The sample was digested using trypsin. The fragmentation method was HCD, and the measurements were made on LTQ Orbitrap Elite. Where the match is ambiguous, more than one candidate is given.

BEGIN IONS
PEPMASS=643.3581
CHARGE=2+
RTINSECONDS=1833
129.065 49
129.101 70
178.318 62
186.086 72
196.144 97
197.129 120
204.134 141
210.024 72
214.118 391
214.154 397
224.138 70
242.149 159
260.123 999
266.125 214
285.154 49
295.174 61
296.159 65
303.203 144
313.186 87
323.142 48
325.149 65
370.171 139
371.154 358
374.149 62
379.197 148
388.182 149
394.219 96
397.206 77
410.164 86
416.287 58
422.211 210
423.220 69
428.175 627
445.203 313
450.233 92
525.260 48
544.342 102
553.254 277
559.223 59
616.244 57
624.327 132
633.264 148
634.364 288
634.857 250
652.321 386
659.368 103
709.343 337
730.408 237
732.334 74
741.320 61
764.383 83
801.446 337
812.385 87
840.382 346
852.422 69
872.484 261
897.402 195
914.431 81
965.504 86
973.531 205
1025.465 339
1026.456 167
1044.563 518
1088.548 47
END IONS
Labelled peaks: 129.101: y(1)-H2O | 204.134: y(2) | 214.118: internal-AAA | 214.154: a(2) | 224.138: b(2)-H2O | 242.149: b(2) | 295.174: b(3)-H2O | 296.159: b(3)-NH3 | 303.203: y(3) | 313.186: b(3) | 397.206: b(4)-NH3 | 416.287: y(4) | 544.342: y(6) | 659.368: y(7) | 730.408: y(8) | 801.446: y(9) | 852.422: b(10)-H2O | 872.484: y(10) | 965.504: b(11)-H2O | 973.531: y(11) | 1044.563: y(12)
Top hit: QIATAAADGAIVGK
Confidence: confident, 99%
Modified residues: none
Monoisotopic mass: 1284.7038 Da
Precursor mass error: -1.6 ppm
Explained intensity: 32%
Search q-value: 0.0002
Precursor neutral mass: 1284.702 Da